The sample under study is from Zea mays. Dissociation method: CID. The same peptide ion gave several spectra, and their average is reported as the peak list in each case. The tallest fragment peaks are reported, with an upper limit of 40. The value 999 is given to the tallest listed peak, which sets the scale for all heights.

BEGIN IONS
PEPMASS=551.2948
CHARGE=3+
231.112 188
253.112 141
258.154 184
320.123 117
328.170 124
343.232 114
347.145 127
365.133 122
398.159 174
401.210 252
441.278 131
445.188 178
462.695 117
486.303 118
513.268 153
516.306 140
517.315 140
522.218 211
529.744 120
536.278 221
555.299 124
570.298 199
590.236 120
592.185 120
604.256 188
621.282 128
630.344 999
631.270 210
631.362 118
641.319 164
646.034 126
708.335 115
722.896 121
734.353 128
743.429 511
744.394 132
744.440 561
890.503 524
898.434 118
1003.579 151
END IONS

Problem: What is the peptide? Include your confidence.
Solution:
#1 VMMTWIFLNQIQK 0.99

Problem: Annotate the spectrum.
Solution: y5 630.34, y7 890.50, y6 743.43, int(TWI) 401.21, b2 231.11, b4-H2O 445.19, y8 1003.58, y4 516.31

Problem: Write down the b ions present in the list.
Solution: b2.

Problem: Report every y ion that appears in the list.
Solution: y4, y5, y6, y7 and y8.

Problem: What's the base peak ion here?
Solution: Ion y5 is the peak at m/z 630.344: the last 5 residues (NQIQK), charge 1+.

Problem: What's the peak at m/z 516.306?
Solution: The m/z 516.306 peak is y4, meaning the last 4 residues (QIQK), charge 1+.